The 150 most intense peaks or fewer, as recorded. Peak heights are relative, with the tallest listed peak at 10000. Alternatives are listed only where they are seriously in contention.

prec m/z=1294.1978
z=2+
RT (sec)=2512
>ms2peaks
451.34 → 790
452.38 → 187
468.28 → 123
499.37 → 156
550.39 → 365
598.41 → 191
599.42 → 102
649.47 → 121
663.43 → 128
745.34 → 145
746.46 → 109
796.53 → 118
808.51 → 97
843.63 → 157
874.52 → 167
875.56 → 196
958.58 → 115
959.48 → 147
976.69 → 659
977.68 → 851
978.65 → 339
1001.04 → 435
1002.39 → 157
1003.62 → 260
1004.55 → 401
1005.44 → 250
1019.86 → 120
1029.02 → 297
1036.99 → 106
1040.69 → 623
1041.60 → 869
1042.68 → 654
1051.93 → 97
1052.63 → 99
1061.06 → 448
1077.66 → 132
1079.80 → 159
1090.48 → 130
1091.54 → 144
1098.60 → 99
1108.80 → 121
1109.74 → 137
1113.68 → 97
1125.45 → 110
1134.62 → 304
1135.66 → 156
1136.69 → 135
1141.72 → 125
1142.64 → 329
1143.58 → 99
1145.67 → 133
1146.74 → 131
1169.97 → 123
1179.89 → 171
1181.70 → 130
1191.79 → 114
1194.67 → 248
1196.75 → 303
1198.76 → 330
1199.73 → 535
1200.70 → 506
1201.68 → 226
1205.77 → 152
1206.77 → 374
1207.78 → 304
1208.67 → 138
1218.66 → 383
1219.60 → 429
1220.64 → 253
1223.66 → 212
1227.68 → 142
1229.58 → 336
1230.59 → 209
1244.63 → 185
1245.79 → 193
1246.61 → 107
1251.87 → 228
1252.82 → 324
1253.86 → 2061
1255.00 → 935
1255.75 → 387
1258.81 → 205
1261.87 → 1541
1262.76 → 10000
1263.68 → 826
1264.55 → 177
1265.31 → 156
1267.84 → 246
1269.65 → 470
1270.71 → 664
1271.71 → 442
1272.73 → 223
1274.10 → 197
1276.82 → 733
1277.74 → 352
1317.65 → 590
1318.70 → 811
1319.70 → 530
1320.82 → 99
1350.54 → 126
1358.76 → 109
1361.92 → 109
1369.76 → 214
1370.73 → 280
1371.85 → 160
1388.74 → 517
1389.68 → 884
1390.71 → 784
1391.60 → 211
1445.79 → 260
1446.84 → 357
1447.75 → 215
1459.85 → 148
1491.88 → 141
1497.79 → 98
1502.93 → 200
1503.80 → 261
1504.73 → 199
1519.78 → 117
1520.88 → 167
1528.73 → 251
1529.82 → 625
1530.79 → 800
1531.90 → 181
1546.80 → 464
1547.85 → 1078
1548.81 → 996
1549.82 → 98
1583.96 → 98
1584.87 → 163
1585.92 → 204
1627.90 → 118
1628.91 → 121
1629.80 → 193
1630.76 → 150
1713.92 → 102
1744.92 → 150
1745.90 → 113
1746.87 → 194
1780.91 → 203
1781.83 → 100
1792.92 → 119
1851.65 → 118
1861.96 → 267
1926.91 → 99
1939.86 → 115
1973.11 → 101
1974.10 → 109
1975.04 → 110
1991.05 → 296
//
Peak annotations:
- 451.34: y1
- 550.39: y2
- 1040.69: y6
- 1198.76: y8
- 1269.65: y9
- 1003.62: b6
- 1218.66: b8
- 1317.65: b9
- 1388.74: b10
- 1445.79: b11
- 1546.80: b12
- 1251.87: y9-H2O
- 1252.82: y9-NH3
- 1370.73: b10-H2O
- 1528.73: b12-H2O
- 1529.82: b12-NH3
- 452.38: y1 M+1
- 1371.85: b10-H2O M+1
Call: (tmtpro)-GHVFEESQVAGTPM(ox)FVVK(tmtpro) selected as M+1
Conf.: uncertain
Precursor neutral mass: 2586.381 Da (M+1 peak)

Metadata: The origin of the sample is Homo sapiens. The sample: strain: HEK293T; material: cultured cells; extract: AHA-labelled newly synthesized proteins, streptavidin enrichment. Digestion of the proteins employed trypsin. MS instrument: Orbitrap Fusion Lumos | fragmentation: CID. Low-resolution MS/MS; allow 0.5 m/z on fragment masses.